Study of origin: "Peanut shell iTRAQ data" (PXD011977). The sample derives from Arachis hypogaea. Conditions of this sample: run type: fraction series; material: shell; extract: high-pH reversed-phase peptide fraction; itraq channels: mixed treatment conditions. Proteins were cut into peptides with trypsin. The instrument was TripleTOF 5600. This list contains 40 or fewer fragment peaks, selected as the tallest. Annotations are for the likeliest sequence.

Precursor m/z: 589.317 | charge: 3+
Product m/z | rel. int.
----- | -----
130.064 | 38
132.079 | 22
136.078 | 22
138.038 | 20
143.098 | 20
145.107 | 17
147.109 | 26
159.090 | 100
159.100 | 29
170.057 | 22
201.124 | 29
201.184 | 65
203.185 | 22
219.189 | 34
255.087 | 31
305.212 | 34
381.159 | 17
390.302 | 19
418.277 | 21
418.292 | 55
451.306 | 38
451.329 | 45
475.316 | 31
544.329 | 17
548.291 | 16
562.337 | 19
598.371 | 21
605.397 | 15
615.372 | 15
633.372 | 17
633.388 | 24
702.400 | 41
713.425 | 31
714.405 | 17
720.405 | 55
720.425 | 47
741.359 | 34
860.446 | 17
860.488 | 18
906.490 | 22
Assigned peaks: 159.090 imm W; 305.212 intact tag; 390.302 a1; 418.292 b1; 451.329 y1; 475.316 b2; 544.329 b3-H2O; 562.337 b3; 598.371 y2; 605.397 a4; 615.372 b4-H2O; 633.388 b4; 702.400 b5-H2O; 713.425 y3; 720.425 b5; 860.488 y4; 906.490 b6
Top hit: [iTRAQ8plex]-LGSASWFDFK[iTRAQ8plex], probability 0.99
Elemental formula: C70[13C]14H124N18[15N]2O21; Share of listed intensity explained: 47%; Backbone bonds with an ion: 9 of 9